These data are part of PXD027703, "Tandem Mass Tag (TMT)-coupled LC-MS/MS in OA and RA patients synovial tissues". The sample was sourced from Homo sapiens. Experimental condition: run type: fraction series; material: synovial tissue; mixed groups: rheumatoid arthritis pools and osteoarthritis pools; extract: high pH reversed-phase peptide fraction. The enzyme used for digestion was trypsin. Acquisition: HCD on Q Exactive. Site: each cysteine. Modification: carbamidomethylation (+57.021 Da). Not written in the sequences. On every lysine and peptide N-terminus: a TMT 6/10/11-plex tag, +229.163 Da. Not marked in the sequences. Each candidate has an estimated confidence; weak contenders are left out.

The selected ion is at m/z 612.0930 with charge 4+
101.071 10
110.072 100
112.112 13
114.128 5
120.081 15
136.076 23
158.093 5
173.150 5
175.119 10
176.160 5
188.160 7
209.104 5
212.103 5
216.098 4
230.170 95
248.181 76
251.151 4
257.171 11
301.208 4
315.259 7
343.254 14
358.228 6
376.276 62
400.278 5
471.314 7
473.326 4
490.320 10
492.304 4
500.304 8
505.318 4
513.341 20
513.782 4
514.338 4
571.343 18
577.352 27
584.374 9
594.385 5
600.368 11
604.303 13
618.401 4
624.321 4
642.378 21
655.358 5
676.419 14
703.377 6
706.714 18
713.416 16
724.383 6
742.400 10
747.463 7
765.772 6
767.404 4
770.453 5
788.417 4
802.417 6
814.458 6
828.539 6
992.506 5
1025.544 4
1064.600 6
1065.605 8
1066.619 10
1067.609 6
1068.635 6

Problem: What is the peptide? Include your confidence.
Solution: QAAAAATQTIAASQNAAVSNK
ID confidence: firm, 99%

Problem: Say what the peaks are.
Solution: {"101.071": "Q immonium", "230.170": "whole tag", "358.228": "b1", "376.276": "y1", "490.320": "y2", "500.304": "b3", "571.343": "b4", "577.352": "y3", "642.378": "b5", "676.419": "y4", "713.416": "b6", "747.463": "y5", "814.458": "b7"}

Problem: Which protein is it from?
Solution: Talin-2 (TLN2, Q9Y4G6), residues 926 to 946.